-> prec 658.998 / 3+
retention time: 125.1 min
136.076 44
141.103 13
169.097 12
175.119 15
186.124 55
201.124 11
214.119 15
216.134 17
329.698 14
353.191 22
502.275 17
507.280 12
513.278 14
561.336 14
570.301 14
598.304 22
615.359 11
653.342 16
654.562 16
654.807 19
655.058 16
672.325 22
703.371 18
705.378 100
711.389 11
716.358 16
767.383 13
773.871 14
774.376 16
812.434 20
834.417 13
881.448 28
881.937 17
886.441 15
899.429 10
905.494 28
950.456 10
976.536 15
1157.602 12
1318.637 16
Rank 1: NVDLSKYDEVTIYC(+57.02)KK
Reliability: 90%
Explained intensity: 29%
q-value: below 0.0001
Order not shown by the fragments: N1-V2, D3-L4, S5-K6, Y7-V10, Y13-K16
Annotation:
598.30 y4
711.39 y5
812.43 y6
1318.64 y10
767.38 y12++
881.45 y14++
214.12 b2
186.12 a2
136.08 imm(Y)

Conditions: The biological source of the sample is Staphylococcus aureus. Sample details: material: cytoplasmic proteins; method: label-free nanoLC-MS/MS. Protease for the digest: trypsin.